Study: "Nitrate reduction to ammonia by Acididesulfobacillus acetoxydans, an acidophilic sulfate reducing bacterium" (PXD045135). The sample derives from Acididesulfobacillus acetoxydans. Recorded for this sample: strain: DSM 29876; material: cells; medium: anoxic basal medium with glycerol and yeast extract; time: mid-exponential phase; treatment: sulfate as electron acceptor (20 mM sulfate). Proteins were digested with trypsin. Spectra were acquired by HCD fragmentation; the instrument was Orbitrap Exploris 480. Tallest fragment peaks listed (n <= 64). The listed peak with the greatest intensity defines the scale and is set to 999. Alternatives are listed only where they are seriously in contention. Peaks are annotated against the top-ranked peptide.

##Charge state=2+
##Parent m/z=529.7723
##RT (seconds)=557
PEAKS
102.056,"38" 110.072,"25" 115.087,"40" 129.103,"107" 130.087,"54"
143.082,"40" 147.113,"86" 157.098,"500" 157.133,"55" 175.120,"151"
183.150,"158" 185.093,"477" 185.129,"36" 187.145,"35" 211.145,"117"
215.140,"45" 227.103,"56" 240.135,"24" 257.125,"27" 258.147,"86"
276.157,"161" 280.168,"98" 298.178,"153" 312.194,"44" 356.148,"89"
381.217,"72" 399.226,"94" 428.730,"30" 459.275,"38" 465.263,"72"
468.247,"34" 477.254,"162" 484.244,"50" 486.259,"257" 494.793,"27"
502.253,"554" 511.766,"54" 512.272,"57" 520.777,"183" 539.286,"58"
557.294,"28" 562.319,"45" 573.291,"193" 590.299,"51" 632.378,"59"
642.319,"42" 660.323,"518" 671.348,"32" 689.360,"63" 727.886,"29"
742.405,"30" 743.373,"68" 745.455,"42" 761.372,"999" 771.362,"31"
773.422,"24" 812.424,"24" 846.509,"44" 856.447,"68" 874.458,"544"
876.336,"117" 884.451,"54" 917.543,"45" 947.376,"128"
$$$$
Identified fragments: {"147.113": "y1 +K", "276.157": "y2 +E", "502.253": "y4 +PE", "573.291": "y5 +A", "660.323": "y6 +S", "761.372": "y7 +T", "874.458": "y8 +L", "185.093": "b2 +SP", "298.178": "b3 +L", "399.226": "b4 +T", "486.259": "b5 +S", "557.294": "b6 +A", "129.103": "y1-H2O", "130.087": "y1-NH3", "258.147": "y2-H2O", "484.244": "y4-H2O", "642.319": "y6-H2O", "856.447": "y8-H2O", "428.730": "y8-H2O++", "477.254": "y9-H2O++", "280.168": "b3-H2O", "381.217": "b4-H2O", "468.247": "b5-H2O", "539.286": "b6-H2O", "157.098": "a2", "183.150": "PL-CO internal", "187.145": "LT-CO internal", "211.145": "PL internal", "215.140": "LT internal", "227.103": "PE internal", "312.194": "PLT internal", "356.148": "PEE internal", "102.056": "immonium E"}
Interpretation: SPLTSAPEEK
Conf.: confident
Other contenders: none
Modified residues: none; Elemental formula: C45H75N11O18; Precursor mass error: +0.8 ppm; Backbone bonds with an ion: 7 of 9; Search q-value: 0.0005; Protein: Dimethyl sulfoxide reductase DmsA (DEACI_1722, A0A8S0WHC7); Position in protein: 39-48; Observed mass: 1057.530 Da; Specificity: one end was not made by the enzyme; Order taken from the database: S1-P2, P7-E8